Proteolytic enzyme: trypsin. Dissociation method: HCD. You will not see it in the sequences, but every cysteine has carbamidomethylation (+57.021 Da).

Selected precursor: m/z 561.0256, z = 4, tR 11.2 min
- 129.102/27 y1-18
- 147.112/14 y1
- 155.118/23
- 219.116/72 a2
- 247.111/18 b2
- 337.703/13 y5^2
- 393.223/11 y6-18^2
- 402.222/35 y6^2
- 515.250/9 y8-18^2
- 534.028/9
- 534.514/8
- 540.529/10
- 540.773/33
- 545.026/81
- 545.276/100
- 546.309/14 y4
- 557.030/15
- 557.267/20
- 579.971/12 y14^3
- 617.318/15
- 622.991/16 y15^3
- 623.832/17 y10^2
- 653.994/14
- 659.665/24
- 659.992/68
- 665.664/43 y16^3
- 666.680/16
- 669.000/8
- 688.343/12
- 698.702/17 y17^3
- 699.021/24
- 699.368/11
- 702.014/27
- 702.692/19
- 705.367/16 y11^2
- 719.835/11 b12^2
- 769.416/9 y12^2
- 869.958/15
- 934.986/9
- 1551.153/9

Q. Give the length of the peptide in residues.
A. 18 residues long.

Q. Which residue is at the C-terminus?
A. Lysine, written K.

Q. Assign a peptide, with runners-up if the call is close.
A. {"M(+15.99)VQEAEKYKAEDEKQRDK": "confident"}

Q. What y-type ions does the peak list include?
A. y1, y4, y5, y6, y10, y11, y12, y14, y15, y16 and y17.

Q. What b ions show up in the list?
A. b2 and b12.

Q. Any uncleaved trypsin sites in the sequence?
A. The number of missed sites is 4: after K7, K9, K14 and R16.